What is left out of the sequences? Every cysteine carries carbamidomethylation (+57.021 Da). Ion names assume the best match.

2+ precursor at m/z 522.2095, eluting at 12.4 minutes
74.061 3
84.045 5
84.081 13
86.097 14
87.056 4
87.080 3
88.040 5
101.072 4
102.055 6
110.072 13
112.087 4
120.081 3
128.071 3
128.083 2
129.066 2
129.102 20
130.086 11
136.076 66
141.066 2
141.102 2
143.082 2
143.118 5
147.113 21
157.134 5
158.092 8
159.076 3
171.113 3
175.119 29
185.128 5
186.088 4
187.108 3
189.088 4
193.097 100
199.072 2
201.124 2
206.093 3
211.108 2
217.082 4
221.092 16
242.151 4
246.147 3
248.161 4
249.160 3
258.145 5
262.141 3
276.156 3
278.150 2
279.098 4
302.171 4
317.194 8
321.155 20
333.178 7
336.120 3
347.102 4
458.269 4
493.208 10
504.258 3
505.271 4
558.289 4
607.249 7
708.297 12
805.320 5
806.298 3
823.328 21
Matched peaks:
147.113: y(1) +K
276.156: y(2) +E
333.178: y(3) +G
493.208: y(4) +C
607.249: y(5) +N
708.297: y(6) +T
823.328: y(7) +D
221.092: b(2) +GY
336.120: b(3) +D
129.102: y(1)-H2O
130.086: y(1)-NH3
258.145: y(2)-H2O
805.320: y(7)-H2O
806.298: y(7)-NH3
193.097: a(2)
189.088: int(DT-CO)
199.072: int(DT-H2O)
217.082: int(DT)
279.098: int(YD)
347.102: int(CGE)
74.061: immonium T
84.045: immonium E-H2O
84.081: immonium K-NH3
87.056: immonium N
88.040: immonium D
102.055: immonium E
136.076: immonium Y
Leading candidate: GYDTNCGEK
Probability correct: 99%
Modifications: only the fixed ones; Precursor mass error: +1.8 ppm; Explained intensity: 65%; Backbone bonds with an ion: 7 of 8; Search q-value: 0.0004; Protein match: ABC-type antigen peptide transporter (haf-2, O02086); Protein positions: 653-661; Protein's organism: Caenorhabditis elegans; Measured neutral mass: 1042.404 Da

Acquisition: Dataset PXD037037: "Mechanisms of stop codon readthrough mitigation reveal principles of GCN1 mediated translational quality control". The study's record names Caenorhabditis elegans and Homo sapiens. The protein sample was treated with trypsin for digestion. Which instrument and fragmentation? Q Exactive HF and HCD.